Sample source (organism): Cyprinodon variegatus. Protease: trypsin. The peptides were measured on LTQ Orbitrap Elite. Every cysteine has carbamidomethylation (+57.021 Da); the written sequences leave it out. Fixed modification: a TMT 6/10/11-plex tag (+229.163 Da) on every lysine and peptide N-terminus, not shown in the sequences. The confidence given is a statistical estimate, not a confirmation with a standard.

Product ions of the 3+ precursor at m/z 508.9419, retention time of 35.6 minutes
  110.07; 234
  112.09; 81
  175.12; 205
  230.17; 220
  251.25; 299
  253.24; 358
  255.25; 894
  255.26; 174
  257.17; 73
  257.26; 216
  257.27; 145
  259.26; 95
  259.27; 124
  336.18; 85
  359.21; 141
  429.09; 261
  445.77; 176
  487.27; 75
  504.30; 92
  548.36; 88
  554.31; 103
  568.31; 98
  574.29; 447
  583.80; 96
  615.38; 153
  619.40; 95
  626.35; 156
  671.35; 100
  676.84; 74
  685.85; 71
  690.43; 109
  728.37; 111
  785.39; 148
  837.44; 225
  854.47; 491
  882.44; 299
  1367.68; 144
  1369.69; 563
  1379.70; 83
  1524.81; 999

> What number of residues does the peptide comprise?
Residues: 12.

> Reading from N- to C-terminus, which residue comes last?
R, arginine.

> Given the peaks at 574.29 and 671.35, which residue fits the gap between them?
Observed 97.06, residue mass 97.05, matched to proline (P).

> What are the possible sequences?
- EQRPGGPPSTNR (confidence 99%)

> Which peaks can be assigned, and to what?
112.09 immonium R-NH3, 175.12 y1, 230.17 cleaved tag, 336.18 y6++, 359.21 b1, 487.27 b2, 568.31 b9++, 574.29 y5, 583.80 y11++, 615.38 a3, 626.35 b3-NH3, 671.35 y6, 728.37 y7, 785.39 y8, 837.44 b6-NH3, 854.47 b6, 882.44 y9, 1524.81 precursor

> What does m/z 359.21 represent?
At m/z 359.21 the ion is b1, which denotes the first residue (E), charge 1+.